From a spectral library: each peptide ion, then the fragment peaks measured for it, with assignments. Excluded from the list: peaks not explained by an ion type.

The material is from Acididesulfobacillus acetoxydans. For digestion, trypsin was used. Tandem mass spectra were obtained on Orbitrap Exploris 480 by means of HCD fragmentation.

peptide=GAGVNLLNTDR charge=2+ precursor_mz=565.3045
101.072 72 a2+
129.067 103 b2+
175.120 194 y1+
186.089 163 b3+
228.135 69 int(AGV)
257.160 225 a4+
271.141 93 int(GVN)
285.157 105 b4+
382.177 122 b5-NH3+
505.236 291 y4+
556.307 61 p-H2O++
556.810 67 p-H2O++ 13C
618.325 525 y5+
731.413 314 y6+
828.431 100 y7-NH3+
845.452 999 y7+
1001.558 167 y9+
Match confidence: 99%

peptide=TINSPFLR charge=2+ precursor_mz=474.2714
120.082 56 immonium F
175.120 74 y1+
187.145 937 a2+
202.084 25 int(NS)
215.140 138 b2+
228.137 17 int(IN)
245.130 16 int(PF)
266.669 21 y4++
329.181 31 b3+
515.299 29 y4-NH3+
532.326 197 y4+
619.359 195 y5+
715.394 68 y6-H2O+
716.373 132 y6-NH3+
733.402 999 y6+
846.493 17 y7+
Match confidence: 99%